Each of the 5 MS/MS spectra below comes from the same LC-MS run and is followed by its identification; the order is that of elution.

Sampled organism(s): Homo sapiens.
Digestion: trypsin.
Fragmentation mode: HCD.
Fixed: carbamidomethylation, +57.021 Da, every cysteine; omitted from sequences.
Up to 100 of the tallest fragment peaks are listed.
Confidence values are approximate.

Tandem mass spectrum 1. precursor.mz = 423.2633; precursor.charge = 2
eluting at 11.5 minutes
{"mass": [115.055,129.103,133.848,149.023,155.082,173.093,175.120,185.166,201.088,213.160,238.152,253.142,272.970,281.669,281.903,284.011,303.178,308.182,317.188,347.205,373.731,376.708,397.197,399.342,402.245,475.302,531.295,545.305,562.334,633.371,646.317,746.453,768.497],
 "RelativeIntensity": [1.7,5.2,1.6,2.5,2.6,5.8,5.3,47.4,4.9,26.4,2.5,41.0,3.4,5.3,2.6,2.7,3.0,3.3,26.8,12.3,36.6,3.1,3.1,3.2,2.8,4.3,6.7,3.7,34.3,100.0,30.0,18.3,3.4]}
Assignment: VLASKTAR
Certainty: secure, 99%
Also possible: none found
Monoisotopic mass: 844.5131 Da; Protein match: Ribonucleoside-diphosphate reductase subunit M2 (RRM2, P31350)
Marked peaks:
155.08 int TA-18
173.09 int TA
175.12 y1
185.17 a2
213.16 b2
238.15 y4^2
281.67 y5^2
308.18 y6-18^2
317.19 y6^2
347.21 y3
373.73 y7^2
475.30 y4
545.31 y5-17
562.33 y5
633.37 y6
746.45 y7

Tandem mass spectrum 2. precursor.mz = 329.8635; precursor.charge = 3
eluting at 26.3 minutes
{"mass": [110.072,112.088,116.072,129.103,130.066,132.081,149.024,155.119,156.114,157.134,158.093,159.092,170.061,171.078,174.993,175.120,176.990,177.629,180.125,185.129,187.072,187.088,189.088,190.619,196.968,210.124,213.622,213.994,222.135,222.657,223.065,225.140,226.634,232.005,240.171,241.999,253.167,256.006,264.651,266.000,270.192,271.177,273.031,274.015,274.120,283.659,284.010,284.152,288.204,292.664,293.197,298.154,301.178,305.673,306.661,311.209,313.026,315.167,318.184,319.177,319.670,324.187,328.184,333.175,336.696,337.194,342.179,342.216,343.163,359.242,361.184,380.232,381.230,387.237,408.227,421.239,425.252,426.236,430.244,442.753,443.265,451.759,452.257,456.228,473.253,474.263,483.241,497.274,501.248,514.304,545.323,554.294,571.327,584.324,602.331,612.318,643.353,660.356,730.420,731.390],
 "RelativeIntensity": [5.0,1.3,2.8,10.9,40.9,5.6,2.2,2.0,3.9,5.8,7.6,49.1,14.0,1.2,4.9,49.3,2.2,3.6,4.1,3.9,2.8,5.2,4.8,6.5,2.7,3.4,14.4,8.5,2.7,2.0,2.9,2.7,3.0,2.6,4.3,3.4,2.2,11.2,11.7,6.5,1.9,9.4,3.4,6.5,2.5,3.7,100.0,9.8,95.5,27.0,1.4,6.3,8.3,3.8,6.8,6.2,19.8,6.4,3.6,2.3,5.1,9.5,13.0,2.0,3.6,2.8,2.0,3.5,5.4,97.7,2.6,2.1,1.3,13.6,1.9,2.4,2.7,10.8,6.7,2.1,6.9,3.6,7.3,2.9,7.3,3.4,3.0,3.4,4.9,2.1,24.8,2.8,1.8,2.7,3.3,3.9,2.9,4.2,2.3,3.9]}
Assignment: KKADWALR
Certainty: secure, 99%
Also possible: none found
Monoisotopic mass: 986.5661 Da
Marked peaks:
112.09 imm R-17
129.10 b2^2
157.13 int AL-28
158.09 y1-17
159.09 imm W
175.12 y1
180.13 y3^2
185.13 int AL
187.07 int AD
213.62 b4-17^2
222.14 b4^2
240.17 b2-17
264.65 y4-17^2
270.19 y2-18
271.18 y2-17
288.20 y2
306.66 b5-17^2
311.21 b3-17
315.17 int KAD
324.19 prec-17^3
342.18 b6-17^2
342.22 y3-17
359.24 y3
421.24 y7-18^2
425.25 b4-18
426.24 b4-17
430.24 y7^2
443.27 b4
501.25 int KADW
545.32 y4
612.32 b5-17
660.36 y5
731.39 y6

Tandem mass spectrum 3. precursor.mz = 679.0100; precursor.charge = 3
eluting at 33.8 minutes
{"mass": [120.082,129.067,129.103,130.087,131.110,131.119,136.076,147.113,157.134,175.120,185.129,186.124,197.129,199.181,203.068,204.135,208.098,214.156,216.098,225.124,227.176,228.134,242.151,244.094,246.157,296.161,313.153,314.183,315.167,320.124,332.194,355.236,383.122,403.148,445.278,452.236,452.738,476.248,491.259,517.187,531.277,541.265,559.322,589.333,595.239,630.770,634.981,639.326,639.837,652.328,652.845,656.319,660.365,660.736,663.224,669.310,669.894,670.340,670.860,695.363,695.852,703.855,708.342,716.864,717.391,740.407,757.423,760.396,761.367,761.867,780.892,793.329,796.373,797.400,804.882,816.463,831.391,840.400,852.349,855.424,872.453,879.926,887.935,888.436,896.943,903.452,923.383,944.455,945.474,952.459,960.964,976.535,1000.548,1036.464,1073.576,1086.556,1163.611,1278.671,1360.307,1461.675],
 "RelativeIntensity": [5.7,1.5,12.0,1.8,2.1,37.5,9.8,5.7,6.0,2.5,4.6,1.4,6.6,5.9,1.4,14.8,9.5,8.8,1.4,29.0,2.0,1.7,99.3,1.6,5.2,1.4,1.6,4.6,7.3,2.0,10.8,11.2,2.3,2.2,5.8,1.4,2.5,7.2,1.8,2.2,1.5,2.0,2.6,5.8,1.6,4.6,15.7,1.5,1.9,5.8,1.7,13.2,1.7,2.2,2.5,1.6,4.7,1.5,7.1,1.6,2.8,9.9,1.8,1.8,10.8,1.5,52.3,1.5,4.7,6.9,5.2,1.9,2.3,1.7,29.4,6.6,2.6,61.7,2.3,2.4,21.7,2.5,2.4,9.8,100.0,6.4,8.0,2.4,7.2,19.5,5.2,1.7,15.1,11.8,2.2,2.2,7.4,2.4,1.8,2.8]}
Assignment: LQIASDENYKDPTNLQGK isolated at M+1
Certainty: probable, 90%
Also possible: none found
Monoisotopic mass: 2033.0065 Da; Protein match: Spectrin alpha chain, non-erythrocytic 1 (SPTAN1, Q13813)
Marked peaks:
129.10 y1-18
130.09 y1-17
136.08 imm Y
147.11 y1
157.13 int IA-28
185.13 int IA
186.12 y2-18
203.07 int SD
204.14 y2
214.16 a2
216.10 int TN
225.12 b2-17
228.13 int NL
242.15 b2
244.09 int EN
313.15 int PTN
314.18 y3-18
315.17 y3-17
332.19 y3
355.24 b3
403.15 int ASDE
445.28 y4
559.32 y5
639.33 y11^2
660.37 y6
703.86 y12^2
757.42 y7
761.37 y13^2
761.87 y13^2 isotope
796.37 y14-17^2
804.88 y14^2
831.39 y15-18^2
840.40 y15^2
855.42 y8-17
872.45 y8
887.94 y16-18^2
888.44 y16-17^2
896.94 y16^2
944.46 b17^2
952.46 y17-17^2
960.96 y17^2
1000.55 y9
1163.61 y10

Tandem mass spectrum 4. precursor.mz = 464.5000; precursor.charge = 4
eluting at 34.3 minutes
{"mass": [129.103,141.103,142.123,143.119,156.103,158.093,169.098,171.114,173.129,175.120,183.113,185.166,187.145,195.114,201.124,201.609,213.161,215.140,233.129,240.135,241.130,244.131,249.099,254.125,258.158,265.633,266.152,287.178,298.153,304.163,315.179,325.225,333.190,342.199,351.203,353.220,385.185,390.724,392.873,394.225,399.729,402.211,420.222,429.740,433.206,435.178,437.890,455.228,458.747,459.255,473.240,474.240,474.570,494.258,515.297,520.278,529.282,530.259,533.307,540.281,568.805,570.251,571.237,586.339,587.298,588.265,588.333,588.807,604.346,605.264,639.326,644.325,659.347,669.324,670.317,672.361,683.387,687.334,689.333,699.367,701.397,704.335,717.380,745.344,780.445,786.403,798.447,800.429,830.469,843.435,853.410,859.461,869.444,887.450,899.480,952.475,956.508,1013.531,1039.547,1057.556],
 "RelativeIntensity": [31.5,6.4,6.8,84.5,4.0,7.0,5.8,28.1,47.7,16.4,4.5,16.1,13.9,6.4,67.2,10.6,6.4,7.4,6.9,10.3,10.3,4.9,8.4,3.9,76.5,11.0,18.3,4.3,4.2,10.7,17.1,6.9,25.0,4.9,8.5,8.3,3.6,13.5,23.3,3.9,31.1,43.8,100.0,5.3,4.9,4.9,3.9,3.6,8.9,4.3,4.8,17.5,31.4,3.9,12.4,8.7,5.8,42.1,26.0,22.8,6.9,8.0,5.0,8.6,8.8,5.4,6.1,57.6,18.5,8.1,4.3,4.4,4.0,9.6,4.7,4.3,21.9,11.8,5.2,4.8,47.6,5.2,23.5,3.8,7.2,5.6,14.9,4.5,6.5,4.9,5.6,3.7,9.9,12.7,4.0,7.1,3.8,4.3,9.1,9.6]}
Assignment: GLSLVDKENTPPALSGTR
Certainty: probable, 90%
Also possible: none found
Monoisotopic mass: 1853.9847 Da; Protein match: Ribonucleoside-diphosphate reductase subunit M2 (RRM2, P31350)
Marked peaks:
141.10 int PA-28
143.12 a2
158.09 y1-17
169.10 int PA
171.11 b2
173.13 int LS-28
175.12 y1
183.11 int LS-18
185.17 int LV-28
195.11 int PP
201.12 int LS
201.61 y4-18^2
213.16 int LV
240.14 b3-18
244.13 int DK
258.16 y2-18
266.15 int PPA
315.18 y3-18
333.19 y3
342.20 y7-18^2
351.20 y7^2
353.22 b4-18
390.72 y8-18^2
399.73 y8^2
402.21 y4-18
420.22 y4
473.24 int KENT
515.30 y5-18
520.28 b10-18^2
529.28 b10^2
533.31 y5
568.81 b11-18^2
586.34 y6-18
604.35 y6
683.39 y7-18
701.40 y7
780.45 y8-18
798.45 y8
956.51 b9
1039.55 b10-18
1057.56 b10

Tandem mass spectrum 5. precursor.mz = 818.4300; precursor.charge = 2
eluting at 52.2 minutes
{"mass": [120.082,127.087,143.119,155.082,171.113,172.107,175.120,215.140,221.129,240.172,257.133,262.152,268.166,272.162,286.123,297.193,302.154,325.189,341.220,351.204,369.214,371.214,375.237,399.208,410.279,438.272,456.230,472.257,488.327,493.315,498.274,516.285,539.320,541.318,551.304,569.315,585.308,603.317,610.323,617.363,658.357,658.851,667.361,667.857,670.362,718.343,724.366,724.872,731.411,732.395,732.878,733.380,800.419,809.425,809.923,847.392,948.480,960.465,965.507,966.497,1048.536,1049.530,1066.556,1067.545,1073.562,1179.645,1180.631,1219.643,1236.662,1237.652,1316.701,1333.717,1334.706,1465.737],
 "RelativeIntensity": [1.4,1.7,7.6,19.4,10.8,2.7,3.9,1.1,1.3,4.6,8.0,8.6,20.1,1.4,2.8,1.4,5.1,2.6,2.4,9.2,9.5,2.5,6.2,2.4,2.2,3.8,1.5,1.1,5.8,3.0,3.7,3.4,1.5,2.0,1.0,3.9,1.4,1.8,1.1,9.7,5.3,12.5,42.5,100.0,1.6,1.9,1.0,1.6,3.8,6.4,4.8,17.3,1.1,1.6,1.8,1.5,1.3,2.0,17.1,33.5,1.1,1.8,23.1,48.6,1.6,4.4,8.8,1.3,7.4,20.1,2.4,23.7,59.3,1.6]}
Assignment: GLMPGLTFSN[+0.9840]ELISR
Certainty: secure, 98%
Also possible: none found
Monoisotopic mass: 1634.8338 Da
Marked peaks:
120.08 imm F
127.09 int PG-28
143.12 a2
155.08 int PG
171.11 b2
175.12 y1
215.14 int LT
262.15 y2
268.17 int PGL
272.16 int GLT
286.12 int MPG
302.15 b3
369.21 int PGLT
371.21 a4
375.24 y3
399.21 b4
456.23 b5
488.33 y4
516.29 int PGLTF
541.32 a6
551.30 b6-18
569.32 b6
603.32 int PGLTFS
610.32 y11-18^2
617.36 y5
658.85 y12-18^2
667.86 y12^2
670.36 b7
724.37 y13-18^2
724.87 y13-17^2
732.40 y6
733.38 y13^2
809.43 prec-18^2
809.92 prec-17^2
948.48 y8-18
966.50 y8
1049.53 y9-18
1067.55 y9
1180.63 y10
1219.64 y11-18
1237.65 y11
1316.70 y12-18
1334.71 y12
1465.74 y13